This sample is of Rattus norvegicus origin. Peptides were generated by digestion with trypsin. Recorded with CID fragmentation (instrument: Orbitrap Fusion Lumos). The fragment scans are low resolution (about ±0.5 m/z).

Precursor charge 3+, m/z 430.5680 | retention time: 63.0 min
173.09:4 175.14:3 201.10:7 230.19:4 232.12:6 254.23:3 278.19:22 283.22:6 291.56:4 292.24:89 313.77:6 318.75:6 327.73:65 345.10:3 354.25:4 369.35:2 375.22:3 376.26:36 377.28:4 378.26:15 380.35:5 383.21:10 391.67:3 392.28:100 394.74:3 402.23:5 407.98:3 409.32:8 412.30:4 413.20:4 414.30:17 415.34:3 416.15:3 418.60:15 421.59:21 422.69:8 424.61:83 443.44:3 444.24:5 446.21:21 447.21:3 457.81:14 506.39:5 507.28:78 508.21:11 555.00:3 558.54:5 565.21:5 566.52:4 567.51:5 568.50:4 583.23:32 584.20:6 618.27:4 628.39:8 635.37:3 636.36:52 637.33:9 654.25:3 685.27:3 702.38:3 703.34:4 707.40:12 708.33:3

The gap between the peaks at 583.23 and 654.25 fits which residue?
Gap 71.02: alanine (A), residue mass 71.04.

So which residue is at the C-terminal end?
Lysine (K)

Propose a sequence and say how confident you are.
[TMT6plex]-TDHAEMK[TMT6plex]
Conf.: 0.99
Next best: none

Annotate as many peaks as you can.
ion	m/z
y_1+ +K[TMT6plex]	376.26
y_2+ +M	507.28
y_3+ +E	636.36
y_4+ +A	707.40
y_4++	354.25
b_2+ +[TMT6plex]-TD	446.21
b_3+ +H	583.23
b_3++	292.24
b_4+ +A	654.25
b_4++	327.73
b_5++ +E	392.28
b_6++ +M	457.81
b_5-H2O++	383.21
precursor-H2O+++	424.61
y_1+ iso1	377.28
b_2+ iso1	447.21
y_2+ iso1	508.21
b_3+ iso1	584.20
y_3+ iso1	637.33
y_4+ iso1	708.33

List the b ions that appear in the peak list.
b2, b3, b4, b5 and b6.